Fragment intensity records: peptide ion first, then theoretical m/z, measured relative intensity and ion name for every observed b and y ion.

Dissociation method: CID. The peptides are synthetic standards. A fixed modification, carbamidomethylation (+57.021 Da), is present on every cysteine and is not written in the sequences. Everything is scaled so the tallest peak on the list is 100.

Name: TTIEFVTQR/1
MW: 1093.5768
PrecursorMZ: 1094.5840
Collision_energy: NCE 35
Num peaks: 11
404.225 3 y3
445.229 5 b4
503.294 3 y4
592.298 6 b5
650.362 100 y5
691.366 5 b6
779.405 3 y6
792.414 2 b7
892.489 6 y7
920.472 2 b8
993.536 3 y8

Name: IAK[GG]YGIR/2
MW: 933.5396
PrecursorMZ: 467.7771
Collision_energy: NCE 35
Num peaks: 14
175.119 10 y1
185.128 14 b2
288.203 7 y2
324.179 2 b5++
345.224 34 y3
375.716 100 y5++
411.235 98 y6++
427.266 59 b3
508.288 83 y4
590.330 19 b4
647.351 8 b5
750.426 70 y5
760.435 13 b6
821.463 24 y6

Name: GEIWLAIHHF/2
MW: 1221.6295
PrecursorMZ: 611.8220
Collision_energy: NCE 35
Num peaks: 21
187.071 3 b2
300.155 27 b3
303.145 28 y2
312.666 4 y5++
440.204 27 y3
460.753 11 b8++
462.248 34 y7++
486.235 27 b4
518.790 53 y8++
529.283 100 b9++
553.288 39 y4
583.311 88 y9++
599.319 24 b5
624.325 63 y5
670.356 14 b6
737.409 54 y6
783.440 14 b7
920.499 19 b8
923.489 48 y7
1036.573 5 y8
1057.558 24 b9

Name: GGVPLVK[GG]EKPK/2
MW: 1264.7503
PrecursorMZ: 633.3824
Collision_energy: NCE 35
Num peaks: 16
244.166 5 y2
372.261 3 y3
424.255 2 b5
478.300 1 y7++
501.303 3 y4
523.324 2 b6
526.827 100 y8++
576.361 5 y9++
604.872 1 y10++
743.441 8 y5
765.462 2 b7
842.509 7 y6
894.504 4 b8
955.594 2 y7
1022.599 5 b9
1052.646 9 y8

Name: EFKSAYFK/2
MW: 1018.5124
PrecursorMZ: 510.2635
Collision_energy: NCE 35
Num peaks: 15
147.113 3 y1
277.118 4 b2
294.181 13 y2
363.676 4 b6++
372.208 13 y6++
405.213 2 b3
437.211 2 b7++
445.742 100 y7++
457.245 10 y3
492.245 10 b4
528.282 13 y4
615.314 61 y5
726.346 2 b6
743.409 21 y6
873.414 8 b7

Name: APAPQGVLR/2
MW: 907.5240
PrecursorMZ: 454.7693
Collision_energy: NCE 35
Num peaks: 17
169.097 25 b2
175.119 3 y1
240.134 25 b3
286.679 2 y5++
288.203 4 y2
335.206 85 y6++
370.724 47 y7++
387.271 2 y3
419.251 64 y8++
444.293 15 y4
465.246 2 b5
572.352 10 y5
621.336 2 b7
669.404 100 y6
734.420 3 b8
740.441 36 y7
837.494 2 y8

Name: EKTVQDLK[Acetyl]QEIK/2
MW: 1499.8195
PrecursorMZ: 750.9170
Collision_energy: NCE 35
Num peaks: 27
258.145 13 b2
260.197 12 y2
351.177 4 b6++
359.193 7 b3
389.239 7 y3
458.261 9 b4
517.298 21 y4
522.290 2 y8++
556.801 2 b9++
571.824 1 y9++
586.320 8 b5
621.322 8 b10++
622.348 2 y10++
677.864 7 b11++
686.396 32 y11++
687.404 48 y5
701.346 27 b6
800.488 66 y6
814.430 9 b7
915.515 86 y7
984.536 13 b8
1043.573 100 y8
1112.595 9 b9
1142.642 51 y9
1241.637 32 b10
1243.689 86 y10
1354.721 22 b11